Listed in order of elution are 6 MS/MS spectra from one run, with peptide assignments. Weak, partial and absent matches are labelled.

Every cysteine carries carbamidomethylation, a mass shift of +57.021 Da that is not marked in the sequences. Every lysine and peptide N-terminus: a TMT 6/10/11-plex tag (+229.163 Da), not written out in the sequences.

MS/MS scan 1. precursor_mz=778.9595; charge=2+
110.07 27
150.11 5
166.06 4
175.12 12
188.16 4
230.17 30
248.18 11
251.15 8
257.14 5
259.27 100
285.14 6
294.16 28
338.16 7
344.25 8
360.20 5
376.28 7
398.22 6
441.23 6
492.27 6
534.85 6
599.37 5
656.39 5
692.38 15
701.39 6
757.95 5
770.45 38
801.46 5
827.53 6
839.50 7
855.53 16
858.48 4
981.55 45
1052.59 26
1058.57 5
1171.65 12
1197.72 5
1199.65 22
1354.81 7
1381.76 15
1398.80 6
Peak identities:
m/z 175.12: y1 +R
m/z 360.20: y3 +NA
m/z 701.39: y6 +IVE
m/z 855.53: b5
m/z 827.53: a5
m/z 230.17: cleaved tag
First choice: RLLNEIVENAR picked at isotope +1 (prob. 0.50)

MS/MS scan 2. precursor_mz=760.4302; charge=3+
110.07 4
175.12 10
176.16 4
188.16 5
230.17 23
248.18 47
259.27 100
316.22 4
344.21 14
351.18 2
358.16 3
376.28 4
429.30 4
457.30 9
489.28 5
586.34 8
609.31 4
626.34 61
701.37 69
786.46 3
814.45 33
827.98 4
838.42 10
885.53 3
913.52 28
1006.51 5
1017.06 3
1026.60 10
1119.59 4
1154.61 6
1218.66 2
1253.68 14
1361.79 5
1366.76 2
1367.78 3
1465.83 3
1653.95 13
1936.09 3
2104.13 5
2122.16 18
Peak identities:
m/z 175.12: y1 +R
m/z 626.34: y12 2+
m/z 344.21: b1 +N
m/z 457.30: b2 +L
m/z 586.34: b3 +E
m/z 701.37: b4 +D
m/z 814.45: b5 +I
m/z 913.52: b6 +V
m/z 1026.60: b7 +I
m/z 316.22: a1
m/z 429.30: a2
m/z 786.46: a5
m/z 885.53: a6
m/z 351.18: int. HGGV
m/z 358.16: int. LED
m/z 110.07: H immonium
m/z 230.17: cleaved tag
First choice: NLEDIVIVSPDHGGVTRAR picked at isotope +2 (prob. 0.90)
Calculated mass: 2276.2440 Da
Share of listed intensity explained: 52%
Protein: Ribose-phosphate pyrophosphokinase (prs, P14193)

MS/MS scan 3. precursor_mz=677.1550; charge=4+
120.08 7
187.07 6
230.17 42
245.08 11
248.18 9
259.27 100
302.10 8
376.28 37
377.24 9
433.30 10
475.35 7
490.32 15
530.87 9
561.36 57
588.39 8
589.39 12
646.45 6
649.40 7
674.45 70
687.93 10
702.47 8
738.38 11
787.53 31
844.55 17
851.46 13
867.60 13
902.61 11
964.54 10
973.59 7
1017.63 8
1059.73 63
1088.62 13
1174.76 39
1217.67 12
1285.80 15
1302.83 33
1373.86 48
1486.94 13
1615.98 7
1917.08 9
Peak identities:
m/z 376.28: y1 +K
m/z 475.35: y2 +V
m/z 589.39: y3 +N
m/z 702.47: y4 +I
m/z 1059.73: y5 +K
m/z 1174.76: y6 +N[+0.9840]
m/z 1302.83: y7 +Q
m/z 1373.86: y8 +A
m/z 1486.94: y9 +L
m/z 1615.98: y10 +E
m/z 1917.08: y13 +GED
m/z 377.24: b1 +F
m/z 490.32: b2 +I
m/z 561.36: b3 +A
m/z 674.45: b4 +I
m/z 787.53: b5 +L
m/z 844.55: b6 +G
m/z 973.59: b7 +E
m/z 1088.62: b8 +D
m/z 1217.67: b9 +E
m/z 1285.80: y7-NH3
m/z 646.45: a4
m/z 187.07: int. GE
m/z 245.08: int. ED
m/z 302.10: int. GED
m/z 120.08: F immonium
m/z 230.17: cleaved tag
First choice: FIAILGEDELAQN[+0.9840]KINVK picked at isotope +2 (prob. 0.90)
Calculated mass: 2702.5827 Da
Share of listed intensity explained: 73%
Protein: Histidine--tRNA ligase (hisS, O32039)

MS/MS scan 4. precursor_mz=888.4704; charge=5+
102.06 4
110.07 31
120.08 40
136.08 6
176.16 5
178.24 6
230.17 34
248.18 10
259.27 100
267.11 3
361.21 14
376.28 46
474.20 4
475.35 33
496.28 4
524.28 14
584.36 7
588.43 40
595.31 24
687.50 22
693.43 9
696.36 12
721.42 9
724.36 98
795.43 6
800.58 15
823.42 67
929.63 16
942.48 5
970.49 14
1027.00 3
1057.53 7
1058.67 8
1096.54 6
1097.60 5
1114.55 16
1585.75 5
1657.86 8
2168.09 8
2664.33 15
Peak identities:
m/z 376.28: y1 +K
m/z 475.35: y2 +V
m/z 588.43: y3 +L
m/z 687.50: y4 +V
m/z 800.58: y5 +L
m/z 929.63: y6 +E
m/z 1058.67: y7 +E
m/z 361.21: b1 +M
m/z 524.28: b2 +Y
m/z 595.31: b3 +A
m/z 724.36: b4 +E
m/z 823.42: b5 +V
m/z 970.49: b6 +F
m/z 1057.53: b7 +S
m/z 1114.55: b8 +G
m/z 1585.75: b12
m/z 1096.54: b8-H2O
m/z 2664.33: b19-H2O
m/z 496.28: a2
m/z 696.36: a4
m/z 795.43: a5
m/z 267.11: int. EH
m/z 584.36: int. PKE
m/z 721.42: int. PKEH
m/z 102.06: E immonium
m/z 110.07: H immonium
m/z 120.08: F immonium
m/z 136.08: Y immonium
m/z 230.17: cleaved tag
First choice: MYAEVFSGLNEDPKEHFQTIFGENHEELVLVK picked at isotope +1 (prob. 0.90)
Calculated mass: 4436.2971 Da
Share of listed intensity explained: 79%
Protein: GTP cyclohydrolase 1 (folE, P19465)

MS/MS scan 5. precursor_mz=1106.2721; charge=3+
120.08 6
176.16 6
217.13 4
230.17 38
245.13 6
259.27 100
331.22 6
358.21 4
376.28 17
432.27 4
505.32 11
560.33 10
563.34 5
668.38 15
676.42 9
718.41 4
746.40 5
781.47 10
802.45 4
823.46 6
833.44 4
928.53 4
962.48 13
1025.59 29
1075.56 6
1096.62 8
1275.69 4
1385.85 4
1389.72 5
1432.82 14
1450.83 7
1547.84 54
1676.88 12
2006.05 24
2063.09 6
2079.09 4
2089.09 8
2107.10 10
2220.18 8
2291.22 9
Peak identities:
m/z 376.28: y1 +K
m/z 505.32: y2 +E
m/z 668.38: y3 +Y
m/z 781.47: y4 +L
m/z 928.53: y5 +F
m/z 1025.59: y6 +P
m/z 1096.62: y7 +A
m/z 331.22: b1 +T
m/z 432.27: b2 +T
m/z 560.33: b3 +Q
m/z 746.40: b4 +W
m/z 833.44: b5 +S
m/z 962.48: b6 +E
m/z 1075.56: b7 +I
m/z 1432.82: b8 +K
m/z 1547.84: b9 +N[+0.9840]
m/z 2006.05: b13
m/z 2107.10: b14 +T
m/z 2220.18: b15 +L
m/z 2291.22: b16 +A
m/z 2089.09: b14-H2O
m/z 718.41: a4
m/z 2079.09: a14
m/z 217.13: int. PF-CO
m/z 245.13: int. PF
m/z 358.21: int. PFL
m/z 120.08: F immonium
m/z 230.17: cleaved tag
First choice: TTQWSEIKN[+0.9840]EITDTLAPFLYEK picked at isotope +1 (prob. 0.90)
Calculated mass: 3314.7895 Da
Share of listed intensity explained: 67%
Protein: Ribonuclease J1 (rnjA, Q45493)

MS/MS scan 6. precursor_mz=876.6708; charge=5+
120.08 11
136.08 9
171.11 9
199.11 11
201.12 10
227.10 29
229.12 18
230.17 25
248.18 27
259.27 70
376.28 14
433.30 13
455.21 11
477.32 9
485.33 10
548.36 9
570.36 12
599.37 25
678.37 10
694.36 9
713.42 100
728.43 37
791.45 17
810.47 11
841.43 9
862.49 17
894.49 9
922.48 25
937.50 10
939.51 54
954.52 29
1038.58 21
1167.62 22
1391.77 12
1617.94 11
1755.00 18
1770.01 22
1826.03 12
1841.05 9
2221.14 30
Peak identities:
m/z 376.28: y1 +K
m/z 477.32: y2 +T
m/z 548.36: y3 +A
m/z 694.36: b4
m/z 841.43: b5 +F
m/z 120.08: F immonium
m/z 136.08: Y immonium
m/z 230.17: cleaved tag
First choice: ATYEFFNNEGFVKVDPPILTGSAPEGTTELFATK picked at isotope +1 (prob. 0.30) or ATYEFFNN[+0.9840]EGFVKVDPPILTGSAPEGTTELFATK (prob. 0.15) or ATYEFFN[+0.9840]NEGFVKVDPPILTGSAPEGTTELFATK (prob. 0.10)

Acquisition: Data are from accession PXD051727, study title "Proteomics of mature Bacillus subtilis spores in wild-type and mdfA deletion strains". This sample is of Bacillus subtilis PY79 origin. Experimental condition: strain: PY79; material: mature spores; extract: high pH reversed-phase peptide fraction; fraction: 5. Cleaved with trypsin. Spectrometer: Orbitrap Fusion.